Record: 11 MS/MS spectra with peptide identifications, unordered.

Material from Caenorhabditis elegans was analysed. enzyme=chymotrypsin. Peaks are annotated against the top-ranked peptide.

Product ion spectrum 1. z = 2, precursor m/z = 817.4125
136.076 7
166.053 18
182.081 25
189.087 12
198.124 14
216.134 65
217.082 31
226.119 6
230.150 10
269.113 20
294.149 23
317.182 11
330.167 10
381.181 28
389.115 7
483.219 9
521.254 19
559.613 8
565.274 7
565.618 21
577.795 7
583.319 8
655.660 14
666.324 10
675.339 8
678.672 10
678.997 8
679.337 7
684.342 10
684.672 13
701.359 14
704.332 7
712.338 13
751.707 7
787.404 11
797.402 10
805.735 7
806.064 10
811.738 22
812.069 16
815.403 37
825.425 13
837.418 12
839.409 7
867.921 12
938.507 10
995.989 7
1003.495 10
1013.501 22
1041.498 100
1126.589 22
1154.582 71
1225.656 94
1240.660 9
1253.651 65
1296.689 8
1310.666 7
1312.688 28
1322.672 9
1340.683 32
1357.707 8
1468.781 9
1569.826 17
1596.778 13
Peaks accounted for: [(166.053, "y1 +M(+15.99)"), (294.149, "y2 +K"), (381.181, "y3 +S"), (217.082, "b2 +SE"), (330.167, "b3 +I"), (701.359, "b6 +SQR"), (815.403, "b7 +N"), (1041.498, "b9 +PE"), (521.254, "b9²⁺"), (1154.582, "b10 +L"), (577.795, "b10²⁺"), (1253.651, "b11 +V"), (1340.683, "b12 +S"), (1468.781, "b13 +K"), (230.150, "y2-CH4SO"), (317.182, "y3-CH4SO"), (1240.660, "y11-CH4SO"), (1322.672, "b12-H2O"), (189.087, "a2"), (787.404, "a7"), (1013.501, "a9"), (1126.589, "a10"), (1225.656, "a11"), (1312.688, "a12"), (198.124, "int(SK-H2O)"), (216.134, "int(SK)")]
Match: SEISQRNPELVSKM(+15.99)
Confidence in the match: confident
Explained intensity: 65%; Backbone bonds with an ion: 9 of 13; Order not shown by the fragments: S1-E2, S4-R6, P8-E9

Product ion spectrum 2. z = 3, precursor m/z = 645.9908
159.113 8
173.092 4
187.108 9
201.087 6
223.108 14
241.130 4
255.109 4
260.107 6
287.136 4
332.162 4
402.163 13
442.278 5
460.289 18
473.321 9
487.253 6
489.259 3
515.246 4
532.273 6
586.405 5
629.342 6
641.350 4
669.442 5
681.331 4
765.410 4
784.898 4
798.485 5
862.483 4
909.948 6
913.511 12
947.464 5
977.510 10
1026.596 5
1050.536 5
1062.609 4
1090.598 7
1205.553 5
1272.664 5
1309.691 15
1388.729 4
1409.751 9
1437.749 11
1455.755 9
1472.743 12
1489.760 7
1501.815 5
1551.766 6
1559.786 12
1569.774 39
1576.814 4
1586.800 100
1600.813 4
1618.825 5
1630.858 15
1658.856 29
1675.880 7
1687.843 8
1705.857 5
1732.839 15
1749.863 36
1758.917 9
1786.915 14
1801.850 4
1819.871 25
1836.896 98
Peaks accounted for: [(947.464, "y8"), (1205.553, "y10 +EE"), (681.331, "y11²⁺ +R"), (1489.760, "y12 +K"), (1586.800, "y13 +P"), (1749.863, "y14 +Y"), (1836.896, "y15 +S"), (187.108, "b2 +VS"), (765.410, "b13²⁺"), (1658.856, "b14 +E"), (1786.915, "b15 +Q"), (260.107, "y2-H2O"), (1569.774, "y13-NH3"), (784.898, "y13-H2O²⁺"), (1732.839, "y14-NH3"), (1819.871, "y15-NH3"), (909.948, "y15-H2O²⁺"), (332.162, "b3-H2O"), (159.113, "a2"), (1630.858, "a14"), (1758.917, "a15"), (173.092, "int(EA-CO)"), (201.087, "int(EA)")]
Match: VSYPKREEAERAIEQM
Confidence in the match: confident
Explained intensity: 61%; Backbone bonds with an ion: 10 of 15; Order not shown by the fragments: A9-I13

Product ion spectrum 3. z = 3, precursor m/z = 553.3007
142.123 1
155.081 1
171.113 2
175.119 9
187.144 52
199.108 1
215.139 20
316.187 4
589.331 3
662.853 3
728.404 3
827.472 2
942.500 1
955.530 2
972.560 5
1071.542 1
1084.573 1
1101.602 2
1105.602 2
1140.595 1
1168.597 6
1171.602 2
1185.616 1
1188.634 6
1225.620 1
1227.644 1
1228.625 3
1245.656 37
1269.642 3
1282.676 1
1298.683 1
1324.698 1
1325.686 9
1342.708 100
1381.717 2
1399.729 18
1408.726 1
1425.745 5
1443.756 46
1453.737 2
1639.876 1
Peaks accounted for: [(175.119, "y1 +R"), (589.331, "y5"), (972.560, "y8 +QVR"), (1101.602, "y9 +E"), (1188.634, "y10 +S"), (1245.656, "y11 +G"), (1342.708, "y12 +P"), (1443.756, "y13 +T"), (215.139, "b2 +TI"), (316.187, "b3 +T"), (1140.595, "b11"), (728.404, "y6-NH3"), (827.472, "y7-NH3"), (955.530, "y8-NH3"), (1084.573, "y9-NH3"), (1171.602, "y10-NH3"), (1227.644, "y11-H2O"), (1228.625, "y11-NH3"), (1324.698, "y12-H2O"), (1325.686, "y12-NH3"), (662.853, "y12-H2O²⁺"), (1425.745, "y13-H2O"), (187.144, "a2"), (155.081, "int(PG)"), (171.113, "int(TP-CO)"), (199.108, "int(TP)")]
Match: TITPGSEQVRATIER
Confidence in the match: confident
Explained intensity: 88%; Backbone bonds with an ion: 9 of 14; Order not shown by the fragments: T1-I2, Q8-R10, T12-E14

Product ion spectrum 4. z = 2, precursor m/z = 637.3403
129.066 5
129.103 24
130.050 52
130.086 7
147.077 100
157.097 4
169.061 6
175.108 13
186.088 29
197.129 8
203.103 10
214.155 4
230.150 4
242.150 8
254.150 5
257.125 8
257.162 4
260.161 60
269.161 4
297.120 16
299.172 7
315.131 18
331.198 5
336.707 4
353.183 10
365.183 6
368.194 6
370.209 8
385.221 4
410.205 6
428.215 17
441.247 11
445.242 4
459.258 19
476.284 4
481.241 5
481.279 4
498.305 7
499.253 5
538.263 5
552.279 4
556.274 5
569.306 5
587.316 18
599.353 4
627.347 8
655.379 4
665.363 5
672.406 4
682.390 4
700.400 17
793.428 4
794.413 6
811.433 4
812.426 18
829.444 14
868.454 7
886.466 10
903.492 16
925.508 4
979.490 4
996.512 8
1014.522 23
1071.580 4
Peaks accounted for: [(147.077, "y1 +Q"), (260.161, "y2 +I"), (445.242, "y4 +GQ"), (1071.580, "y9"), (203.103, "b2 +TT"), (331.198, "b3 +K"), (459.258, "b4 +Q"), (587.316, "b5 +Q"), (700.400, "b6 +L"), (829.444, "b7 +E"), (886.466, "b8 +G"), (1014.522, "b9 +Q"), (129.066, "y1-H2O"), (130.050, "y1-NH3"), (242.150, "y2-H2O"), (370.209, "y3-H2O"), (428.215, "y4-NH3"), (556.274, "y5-H2O"), (441.247, "b4-H2O"), (569.306, "b5-H2O"), (682.390, "b6-H2O"), (811.433, "b7-H2O"), (868.454, "b8-H2O"), (996.512, "b9-H2O"), (499.253, "b9-NH3²⁺"), (175.108, "a2"), (672.406, "a6"), (186.088, "int(GQ)"), (230.150, "int(TK)"), (257.125, "int(QQ)"), (257.162, "int(KQ)"), (297.120, "int(EGQ-H2O)"), (299.172, "int(GQI)"), (315.131, "int(EGQ)"), (385.221, "int(KQQ)"), (498.305, "int(KQQL)")]
Match: TTKQQLEGQIQ
Confidence in the match: confident
Explained intensity: 74%; Backbone bonds with an ion: 9 of 10; Order not shown by the fragments: none

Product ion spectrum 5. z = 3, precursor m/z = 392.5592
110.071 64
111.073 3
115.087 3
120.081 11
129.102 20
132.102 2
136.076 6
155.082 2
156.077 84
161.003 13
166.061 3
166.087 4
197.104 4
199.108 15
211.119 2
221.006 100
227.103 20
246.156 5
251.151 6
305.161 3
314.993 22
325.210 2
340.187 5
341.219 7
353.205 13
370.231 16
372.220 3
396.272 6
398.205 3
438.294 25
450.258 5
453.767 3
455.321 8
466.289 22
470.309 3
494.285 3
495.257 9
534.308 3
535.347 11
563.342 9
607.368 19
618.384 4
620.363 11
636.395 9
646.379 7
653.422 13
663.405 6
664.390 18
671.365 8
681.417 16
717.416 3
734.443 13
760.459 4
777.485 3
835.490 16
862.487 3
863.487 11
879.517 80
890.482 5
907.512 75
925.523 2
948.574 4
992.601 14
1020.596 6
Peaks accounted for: [(156.077, "y1 +H"), (398.205, "y3 +EL"), (495.257, "y4 +P"), (370.231, "b3 +GRR"), (681.417, "b6 +IPT"), (907.512, "b8 +PE"), (1020.596, "b9 +L"), (251.151, "y2-H2O"), (197.104, "b2-NH3"), (353.205, "b3-NH3"), (466.289, "b4-NH3"), (563.342, "b5-NH3"), (663.405, "b6-H2O"), (664.390, "b6-NH3"), (760.459, "b7-H2O"), (890.482, "b8-NH3"), (653.422, "a6"), (879.517, "a8"), (992.601, "a9"), (340.187, "int(PEL)"), (110.071, "H immonium"), (111.073, "H immonium+i")]
Match: GRRIPTPELH
Confidence in the match: confident
Explained intensity: 53%; Backbone bonds with an ion: 5 of 9; Order not shown by the fragments: G1-R3, I4-T6

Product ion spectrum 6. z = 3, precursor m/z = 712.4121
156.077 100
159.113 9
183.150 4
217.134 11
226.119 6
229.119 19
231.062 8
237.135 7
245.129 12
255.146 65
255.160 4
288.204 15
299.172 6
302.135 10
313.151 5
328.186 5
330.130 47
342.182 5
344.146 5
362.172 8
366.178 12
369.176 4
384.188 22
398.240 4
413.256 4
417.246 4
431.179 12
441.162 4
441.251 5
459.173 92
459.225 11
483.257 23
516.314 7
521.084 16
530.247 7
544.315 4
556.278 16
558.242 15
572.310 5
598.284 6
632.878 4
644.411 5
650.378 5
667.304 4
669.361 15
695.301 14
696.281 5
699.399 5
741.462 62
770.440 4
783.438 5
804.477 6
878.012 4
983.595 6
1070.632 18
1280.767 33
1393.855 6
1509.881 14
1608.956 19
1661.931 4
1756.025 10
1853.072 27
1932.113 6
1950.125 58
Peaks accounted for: [(288.204, "y2 +IR"), (417.246, "y3 +E"), (516.314, "y4 +V"), (644.411, "y5 +K"), (741.462, "y6 +P"), (983.595, "y8 +NK"), (1070.632, "y9 +S"), (1280.767, "y11 +PI"), (1393.855, "y12 +L"), (804.477, "y14²⁺ +VD"), (878.012, "y15²⁺ +F"), (650.378, "y17³⁺ +PP"), (1932.113, "y17-NH3"), (159.113, "a2")]
Match: SVPPFVDLPISNKPKVEIR
Confidence in the match: confident
Explained intensity: 19%; Backbone bonds with an ion: 12 of 18; Order not shown by the fragments: S1-V2, V6-D7, P9-I10, N12-K13, I18-R19

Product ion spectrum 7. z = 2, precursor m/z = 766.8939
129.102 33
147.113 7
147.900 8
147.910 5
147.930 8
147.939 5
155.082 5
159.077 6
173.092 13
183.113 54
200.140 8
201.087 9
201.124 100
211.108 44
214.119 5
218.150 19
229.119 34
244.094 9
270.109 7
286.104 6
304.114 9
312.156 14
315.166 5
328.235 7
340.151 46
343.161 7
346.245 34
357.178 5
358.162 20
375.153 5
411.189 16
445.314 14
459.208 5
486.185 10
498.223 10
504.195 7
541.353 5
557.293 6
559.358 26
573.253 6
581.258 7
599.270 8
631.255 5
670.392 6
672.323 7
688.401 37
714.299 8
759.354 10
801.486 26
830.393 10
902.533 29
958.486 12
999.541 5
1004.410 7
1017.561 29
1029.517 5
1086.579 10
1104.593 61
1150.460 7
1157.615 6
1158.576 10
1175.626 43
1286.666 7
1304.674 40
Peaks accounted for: [(147.113, "y1 +K"), (218.150, "y2 +A"), (346.245, "y3 +K"), (445.314, "y4 +V"), (559.358, "y5 +N"), (688.401, "y6 +E"), (801.486, "y7 +I"), (902.533, "y8 +T"), (1017.561, "y9 +D"), (1104.593, "y10 +S"), (1175.626, "y11 +A"), (1304.674, "y12 +E"), (229.119, "b2 +EV"), (358.162, "b3 +E"), (631.255, "b6 +ASD"), (129.102, "y1-H2O"), (200.140, "y2-H2O"), (328.235, "y3-H2O"), (670.392, "y6-H2O"), (999.541, "y9-H2O"), (1086.579, "y10-H2O"), (1157.615, "y11-H2O"), (1286.666, "y12-H2O"), (211.108, "b2-H2O"), (340.151, "b3-H2O"), (411.189, "b4-H2O"), (498.223, "b5-H2O"), (714.299, "b7-H2O"), (201.124, "a2"), (159.077, "int(AS)"), (173.092, "int(EA-CO)"), (201.087, "int(EA)"), (214.119, "int(NV)"), (244.094, "int(EN)"), (286.104, "int(SDT-H2O)"), (304.114, "int(SDT)"), (343.161, "int(ENV)"), (357.178, "int(IEN)"), (375.153, "int(ASDT)"), (459.208, "int(DTIE)")]
Match: EVEASDTIENVKAK
Confidence in the match: confident
Explained intensity: 78%; Backbone bonds with an ion: 12 of 13; Order not shown by the fragments: E1-V2

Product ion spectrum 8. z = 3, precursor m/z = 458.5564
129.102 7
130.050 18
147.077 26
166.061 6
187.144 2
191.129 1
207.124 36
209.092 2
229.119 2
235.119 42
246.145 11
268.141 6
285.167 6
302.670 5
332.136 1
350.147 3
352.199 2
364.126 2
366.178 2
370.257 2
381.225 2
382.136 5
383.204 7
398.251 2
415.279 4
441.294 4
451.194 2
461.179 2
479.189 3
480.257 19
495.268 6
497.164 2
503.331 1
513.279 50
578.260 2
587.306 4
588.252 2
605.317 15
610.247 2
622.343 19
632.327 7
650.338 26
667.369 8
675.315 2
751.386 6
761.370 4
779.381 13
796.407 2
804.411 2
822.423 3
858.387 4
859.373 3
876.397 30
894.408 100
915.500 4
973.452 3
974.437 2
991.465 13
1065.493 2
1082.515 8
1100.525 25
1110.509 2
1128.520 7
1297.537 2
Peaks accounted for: [(147.077, "y1 +Q"), (246.145, "y2 +V"), (383.204, "y3 +H"), (480.257, "y4 +P"), (285.167, "b2 +QR"), (398.251, "b3 +I"), (513.279, "b4 +D"), (650.338, "b5 +H"), (779.381, "b6 +E"), (894.408, "b7 +D"), (991.465, "b8 +P"), (1128.520, "b9 +H"), (130.050, "y1-NH3"), (229.119, "y2-NH3"), (366.178, "y3-NH3"), (578.260, "y5-NH3"), (268.141, "b2-NH3"), (381.225, "b3-NH3"), (495.268, "b4-H2O"), (632.327, "b5-H2O"), (761.370, "b6-H2O"), (876.397, "b7-H2O"), (973.452, "b8-H2O"), (974.437, "b8-NH3"), (1110.509, "b9-H2O"), (370.257, "a3"), (622.343, "a5"), (751.386, "a6"), (1100.525, "a9"), (207.124, "int(PH-CO)"), (235.119, "int(PH)"), (350.147, "int(DPH)"), (364.126, "int(DHE-H2O)"), (382.136, "int(DHE)"), (479.189, "int(HEDP)"), (497.164, "int(DHED)")]
Match: QRIDHEDPHVQ
Confidence in the match: confident
Explained intensity: 83%; Backbone bonds with an ion: 9 of 10; Order not shown by the fragments: Q1-R2

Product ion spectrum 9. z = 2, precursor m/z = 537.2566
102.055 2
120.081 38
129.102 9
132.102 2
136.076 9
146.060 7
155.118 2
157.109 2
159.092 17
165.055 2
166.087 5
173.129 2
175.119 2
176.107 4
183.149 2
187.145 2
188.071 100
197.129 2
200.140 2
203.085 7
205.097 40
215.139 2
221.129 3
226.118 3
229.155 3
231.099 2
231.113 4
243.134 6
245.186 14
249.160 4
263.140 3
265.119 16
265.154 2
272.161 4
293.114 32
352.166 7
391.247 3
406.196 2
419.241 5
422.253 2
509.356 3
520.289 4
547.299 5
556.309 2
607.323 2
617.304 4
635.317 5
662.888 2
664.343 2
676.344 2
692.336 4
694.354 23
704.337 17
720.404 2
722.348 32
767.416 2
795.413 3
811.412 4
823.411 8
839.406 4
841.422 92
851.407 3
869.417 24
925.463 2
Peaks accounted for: [(205.097, "y1 +W"), (352.166, "y2 +F"), (419.241, "b3 +RYV"), (635.317, "b5 +ES"), (722.348, "b6 +S"), (869.417, "b7 +F"), (617.304, "b5-H2O"), (704.337, "b6-H2O"), (851.407, "b7-H2O"), (391.247, "a3"), (607.323, "a5"), (694.354, "a6"), (841.422, "a7"), (102.055, "E immonium"), (120.081, "F immonium"), (136.076, "Y immonium"), (159.092, "W immonium")]
Match: RYVESSFW
Confidence in the match: confident
Explained intensity: 52%; Backbone bonds with an ion: 4 of 7; Order not shown by the fragments: R1-V3, E4-S5

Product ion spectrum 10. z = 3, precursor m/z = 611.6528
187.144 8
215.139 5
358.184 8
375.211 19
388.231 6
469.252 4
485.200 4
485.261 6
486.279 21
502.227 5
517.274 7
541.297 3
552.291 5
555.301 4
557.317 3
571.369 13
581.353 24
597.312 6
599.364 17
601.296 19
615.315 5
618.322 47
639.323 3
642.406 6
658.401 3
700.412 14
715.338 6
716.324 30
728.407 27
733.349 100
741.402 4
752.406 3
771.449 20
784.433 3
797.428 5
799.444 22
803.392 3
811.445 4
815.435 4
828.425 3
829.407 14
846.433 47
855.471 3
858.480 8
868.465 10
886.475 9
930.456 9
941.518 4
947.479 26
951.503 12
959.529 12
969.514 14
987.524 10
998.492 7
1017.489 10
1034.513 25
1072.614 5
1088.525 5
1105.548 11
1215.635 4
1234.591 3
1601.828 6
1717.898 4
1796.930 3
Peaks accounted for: [(388.231, "y3 +RVN"), (517.274, "y4 +E"), (618.322, "y5 +T"), (733.349, "y6 +D"), (846.433, "y7 +I"), (947.479, "y8 +T"), (1034.513, "y9 +S"), (1105.548, "y10 +A"), (1234.591, "y11 +E"), (358.184, "b3 +RNS"), (486.279, "b4 +K"), (599.364, "b5 +L"), (728.407, "b6 +E"), (799.444, "b7 +A"), (886.475, "b8 +S"), (987.524, "b9 +T"), (1215.635, "b11 +ID"), (1601.828, "b14 +TER"), (601.296, "y5-NH3"), (715.338, "y6-H2O"), (716.324, "y6-NH3"), (828.425, "y7-H2O"), (829.407, "y7-NH3"), (930.456, "y8-NH3"), (1017.489, "y9-NH3"), (1088.525, "y10-NH3"), (469.252, "b4-NH3"), (581.353, "b5-H2O"), (868.465, "b8-H2O"), (969.514, "b9-H2O"), (485.261, "b9-H2O²⁺"), (571.369, "a5"), (700.412, "a6"), (771.449, "a7"), (858.480, "a8"), (959.529, "a9"), (187.144, "int(TI-CO)"), (215.139, "int(TI)"), (502.227, "int(DTER)")]
Match: RNSKLEASTIDTERVN
Confidence in the match: confident
Explained intensity: 83%; Backbone bonds with an ion: 12 of 15; Order not shown by the fragments: R1-S3, V15-N16

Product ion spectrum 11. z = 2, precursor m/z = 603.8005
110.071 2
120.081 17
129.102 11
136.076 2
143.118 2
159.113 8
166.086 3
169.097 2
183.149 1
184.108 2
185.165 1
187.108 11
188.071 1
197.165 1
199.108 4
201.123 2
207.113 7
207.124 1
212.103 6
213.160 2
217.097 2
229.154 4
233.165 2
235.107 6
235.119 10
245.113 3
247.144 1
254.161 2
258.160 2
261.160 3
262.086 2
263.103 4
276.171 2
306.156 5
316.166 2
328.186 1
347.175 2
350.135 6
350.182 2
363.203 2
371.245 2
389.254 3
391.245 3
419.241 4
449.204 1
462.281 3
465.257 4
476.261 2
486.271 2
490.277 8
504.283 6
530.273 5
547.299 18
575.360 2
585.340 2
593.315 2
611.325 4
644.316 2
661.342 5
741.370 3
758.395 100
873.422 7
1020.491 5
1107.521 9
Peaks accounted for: [(166.086, "y1 +F"), (547.299, "y4 +PRQ"), (661.342, "y5 +N"), (758.395, "y6 +P"), (873.422, "y7 +D"), (1020.491, "y8 +F"), (1107.521, "y9 +S"), (187.108, "b2 +VS"), (449.204, "b4 +FD"), (530.273, "y4-NH3"), (644.316, "y5-NH3"), (741.370, "y6-NH3"), (169.097, "b2-H2O"), (316.166, "b3-H2O"), (159.113, "a2"), (184.108, "int(PN-CO)"), (207.113, "int(SF-CO)"), (212.103, "int(PN)"), (217.097, "int(SF-H2O)"), (235.107, "int(SF)"), (254.161, "int(PR)"), (263.103, "int(FD)"), (350.135, "int(SFD)"), (465.257, "int(PNPR)"), (593.315, "int(PNPRQ)"), (120.081, "F immonium")]
Match: VSFDPNPRQF
Confidence in the match: confident
Explained intensity: 68%; Backbone bonds with an ion: 7 of 9; Order not shown by the fragments: P7-Q9